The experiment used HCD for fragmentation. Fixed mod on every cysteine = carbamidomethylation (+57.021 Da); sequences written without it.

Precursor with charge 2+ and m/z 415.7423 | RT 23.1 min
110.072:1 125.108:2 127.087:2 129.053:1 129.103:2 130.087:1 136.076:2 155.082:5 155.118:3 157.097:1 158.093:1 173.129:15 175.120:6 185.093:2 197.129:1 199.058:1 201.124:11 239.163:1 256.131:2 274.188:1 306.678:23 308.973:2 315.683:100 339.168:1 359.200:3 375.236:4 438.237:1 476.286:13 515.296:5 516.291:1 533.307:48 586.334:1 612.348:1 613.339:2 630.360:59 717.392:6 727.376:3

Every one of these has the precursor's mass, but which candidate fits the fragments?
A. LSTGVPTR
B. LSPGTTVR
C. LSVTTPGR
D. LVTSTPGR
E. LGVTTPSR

B (LSPGTTVR). Matched b and y ion counts: 6 for A, 10 for B, 6 for C, 3 for D and 3 for E.

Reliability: 99%
Annotation: 175.12 (y1); 274.19 (y2); 375.24 (y3); 476.29 (y4); 533.31 (y5); 630.36 (y6); 315.68 (y6^2); 717.39 (y7); 359.20 (y7^2); 201.12 (b2); 158.09 (y1-17); 515.30 (y5-18); 612.35 (y6-18); 613.34 (y6-17); 306.68 (y6-18^2); 438.24 (b5-18); 173.13 (a2); 127.09 (int PG-28); 155.08 (int PG); 157.10 (int SP-28); 185.09 (int SP); 256.13 (int PGT)